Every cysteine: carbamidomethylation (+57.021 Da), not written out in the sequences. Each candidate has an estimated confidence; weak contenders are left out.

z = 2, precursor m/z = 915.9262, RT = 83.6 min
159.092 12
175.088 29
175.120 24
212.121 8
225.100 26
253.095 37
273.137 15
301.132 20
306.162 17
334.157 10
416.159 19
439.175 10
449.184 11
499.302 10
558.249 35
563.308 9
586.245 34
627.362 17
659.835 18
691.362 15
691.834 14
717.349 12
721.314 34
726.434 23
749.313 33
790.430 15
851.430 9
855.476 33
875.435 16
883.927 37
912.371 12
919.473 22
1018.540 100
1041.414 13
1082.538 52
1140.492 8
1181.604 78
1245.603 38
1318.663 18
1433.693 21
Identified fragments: 175.120 y1; 691.362 y6; 790.430 y7; 919.473 y8; 1082.538 y9; 1245.603 y10; 691.834 y11(2+); 334.157 b2; 449.184 b3; 586.245 b4; 749.313 b5; 912.371 b6; 1041.414 b7; 1140.492 b8; 499.302 y5-CH4SO; 627.362 y6-CH4SO; 726.434 y7-CH4SO; 855.476 y8-CH4SO; 1018.540 y9-CH4SO; 1181.604 y10-CH4SO; 1318.663 y11-CH4SO; 659.835 y11-CH4SO(2+); 1433.693 y12-CH4SO; 306.162 a2; 558.249 a4; 721.314 a5; 883.927 prec-CH4SO(2+); 416.159 internal DHY; 439.175 internal WDH; 159.092 imm W
Best hit: FWDHYYEVQAGM(+15.99)LR
Conf.: 99%
Other contenders: none
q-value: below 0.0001; Measured neutral mass: 1829.838 Da; Residues whose order the peaks leave open: F1-W2, Q9-L13

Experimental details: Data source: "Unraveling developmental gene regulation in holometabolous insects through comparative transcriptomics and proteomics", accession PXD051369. Sample origin: Bombyx mori. Sample conditions: material: whole animal; time: egg, freshly laid (white); stage: egg. enzyme=trypsin. Instrument used: Orbitrap Exploris 480. Fragmentation used: HCD.